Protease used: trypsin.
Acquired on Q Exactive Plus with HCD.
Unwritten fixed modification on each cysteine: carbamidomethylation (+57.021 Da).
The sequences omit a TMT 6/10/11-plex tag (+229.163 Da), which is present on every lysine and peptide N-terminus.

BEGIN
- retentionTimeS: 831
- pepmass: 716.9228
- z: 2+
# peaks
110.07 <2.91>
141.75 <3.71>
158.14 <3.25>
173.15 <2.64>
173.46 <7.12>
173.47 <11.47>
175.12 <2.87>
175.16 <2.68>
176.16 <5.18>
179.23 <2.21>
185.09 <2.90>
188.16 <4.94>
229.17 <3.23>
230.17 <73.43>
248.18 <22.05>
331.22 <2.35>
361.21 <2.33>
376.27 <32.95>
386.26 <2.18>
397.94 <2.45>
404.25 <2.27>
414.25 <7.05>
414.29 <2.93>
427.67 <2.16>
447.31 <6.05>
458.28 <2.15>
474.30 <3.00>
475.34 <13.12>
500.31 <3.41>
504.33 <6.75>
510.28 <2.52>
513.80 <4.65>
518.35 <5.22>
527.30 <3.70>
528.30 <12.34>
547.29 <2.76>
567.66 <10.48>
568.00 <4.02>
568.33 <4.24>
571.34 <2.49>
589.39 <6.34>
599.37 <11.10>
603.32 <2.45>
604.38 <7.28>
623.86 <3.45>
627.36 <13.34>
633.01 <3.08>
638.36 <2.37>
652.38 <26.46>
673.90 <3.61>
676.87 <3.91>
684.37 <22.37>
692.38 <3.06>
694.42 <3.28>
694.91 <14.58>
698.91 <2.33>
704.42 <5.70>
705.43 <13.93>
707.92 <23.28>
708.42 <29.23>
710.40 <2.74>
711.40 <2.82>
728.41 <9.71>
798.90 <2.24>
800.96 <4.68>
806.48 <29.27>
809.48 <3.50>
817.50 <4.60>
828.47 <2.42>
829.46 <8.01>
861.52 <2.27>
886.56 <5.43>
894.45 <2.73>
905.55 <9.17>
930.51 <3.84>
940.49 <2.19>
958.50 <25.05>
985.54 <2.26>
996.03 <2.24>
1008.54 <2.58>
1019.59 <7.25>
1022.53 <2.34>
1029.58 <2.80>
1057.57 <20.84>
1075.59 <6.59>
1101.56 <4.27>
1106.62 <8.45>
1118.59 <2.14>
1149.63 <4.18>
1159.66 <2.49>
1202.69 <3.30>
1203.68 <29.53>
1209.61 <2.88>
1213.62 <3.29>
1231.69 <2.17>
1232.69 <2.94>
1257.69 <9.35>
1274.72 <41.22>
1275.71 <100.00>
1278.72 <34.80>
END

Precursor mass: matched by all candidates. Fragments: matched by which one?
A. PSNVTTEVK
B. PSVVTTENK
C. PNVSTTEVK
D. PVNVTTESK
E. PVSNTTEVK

A fits best. Matched b and y ions by option: 15 for A, 5 for B, 11 for C, 3 for D and 11 for E.

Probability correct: 0.99
Assigned peaks:
ion	m/z
y(1)+	376.27
y(2)+	475.34
y(3)+	604.38
y(4)+	705.43
y(5)+	806.48
y(6)+	905.55
y(7)+	1019.59
y(8)+	1106.62
b(2)+	414.25
b(3)+	528.30
b(4)+	627.36
b(5)+	728.41
b(6)+	829.46
b(7)+	958.50
b(8)+	1057.57
b(3)-H2O+	510.28
b(5)-H2O+	710.40
b(7)-H2O+	940.49
a(2)+	386.26
a(3)+	500.31
a(4)+	599.37
a(7)+	930.51
a(8)+	1029.58
p-H2O++	707.92
p-NH3++	708.42
tag ion	230.17